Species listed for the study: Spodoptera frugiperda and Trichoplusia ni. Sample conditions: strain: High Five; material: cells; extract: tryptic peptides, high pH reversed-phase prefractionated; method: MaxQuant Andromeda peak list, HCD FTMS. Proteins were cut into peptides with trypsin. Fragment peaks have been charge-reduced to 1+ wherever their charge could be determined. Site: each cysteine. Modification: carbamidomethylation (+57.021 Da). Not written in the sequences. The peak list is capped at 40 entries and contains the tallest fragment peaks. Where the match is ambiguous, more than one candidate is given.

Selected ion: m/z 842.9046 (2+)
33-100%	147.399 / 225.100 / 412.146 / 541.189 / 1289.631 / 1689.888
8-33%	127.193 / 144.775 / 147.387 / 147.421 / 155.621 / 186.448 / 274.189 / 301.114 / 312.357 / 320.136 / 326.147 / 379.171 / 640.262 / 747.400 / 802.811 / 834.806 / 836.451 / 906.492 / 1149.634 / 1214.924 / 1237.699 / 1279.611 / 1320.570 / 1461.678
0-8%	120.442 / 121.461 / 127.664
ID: SHTAPSIDEPTSSDIK
Match confidence: possible, 60%
Other possibilities: none close
Peak assignments:
* 225.100 = b2
* 326.147 = b3
* 747.400 = y7
* 379.171 = b4-H2O